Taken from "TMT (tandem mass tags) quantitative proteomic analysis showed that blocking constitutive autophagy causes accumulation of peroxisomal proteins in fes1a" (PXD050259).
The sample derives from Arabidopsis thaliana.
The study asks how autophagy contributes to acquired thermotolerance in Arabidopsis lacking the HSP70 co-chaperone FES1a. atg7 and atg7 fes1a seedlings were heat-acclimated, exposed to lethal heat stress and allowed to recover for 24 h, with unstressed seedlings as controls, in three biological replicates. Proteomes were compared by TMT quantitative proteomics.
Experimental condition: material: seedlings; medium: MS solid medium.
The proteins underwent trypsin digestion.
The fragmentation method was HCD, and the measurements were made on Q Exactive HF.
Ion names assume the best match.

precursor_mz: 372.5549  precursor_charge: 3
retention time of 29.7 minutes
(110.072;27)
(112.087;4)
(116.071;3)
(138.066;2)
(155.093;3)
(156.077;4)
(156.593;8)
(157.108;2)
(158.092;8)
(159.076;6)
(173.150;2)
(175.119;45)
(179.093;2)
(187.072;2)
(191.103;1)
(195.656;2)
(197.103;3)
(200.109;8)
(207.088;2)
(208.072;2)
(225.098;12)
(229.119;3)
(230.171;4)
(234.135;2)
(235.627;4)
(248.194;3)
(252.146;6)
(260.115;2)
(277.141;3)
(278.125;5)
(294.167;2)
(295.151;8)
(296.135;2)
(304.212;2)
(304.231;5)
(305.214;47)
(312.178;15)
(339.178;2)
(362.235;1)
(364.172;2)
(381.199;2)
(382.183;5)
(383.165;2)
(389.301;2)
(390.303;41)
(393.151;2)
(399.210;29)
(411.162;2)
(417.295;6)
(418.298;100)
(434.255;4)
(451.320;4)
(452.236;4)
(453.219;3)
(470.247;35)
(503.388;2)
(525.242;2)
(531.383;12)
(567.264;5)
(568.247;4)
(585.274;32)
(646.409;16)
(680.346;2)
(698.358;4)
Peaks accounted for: {"175.119": "y1 +R", "312.178": "y2 +H", "156.593": "y2++", "399.210": "y3 +S", "200.109": "y3++", "470.247": "y4 +A", "235.627": "y4++", "585.274": "y5 +D", "698.358": "y6 +L", "418.298": "b1 +[TMTpro]-L", "531.383": "b2 +L", "646.409": "b3 +D", "157.108": "y1-H2O", "158.092": "y1-NH3", "294.167": "y2-H2O", "295.151": "y2-NH3", "381.199": "y3-H2O", "382.183": "y3-NH3", "191.103": "y3-H2O++", "452.236": "y4-H2O", "453.219": "y4-NH3", "567.264": "y5-H2O", "568.247": "y5-NH3", "680.346": "y6-H2O", "390.303": "a1", "503.388": "a2", "159.076": "internal-AS", "187.072": "internal-DA", "197.103": "internal-SH-CO", "207.088": "internal-SH-H2O", "225.098": "internal-SH", "229.119": "internal-LD", "278.125": "internal-ASH-H2O", "296.135": "internal-ASH", "411.162": "internal-DASH", "110.072": "imm H", "112.087": "imm R-NH3", "305.214": "intact tag"}
Suggested sequence: [TMTpro]-LLDASHR
Confidence: confident, 99%
Modified residues: a TMTpro tag on the N-terminus; Elemental formula: C42[13C]7H83N13[15N]2O14; Precursor mass error: +0.8 ppm; Matched intensity: 88%; Residues whose order the peaks leave open: none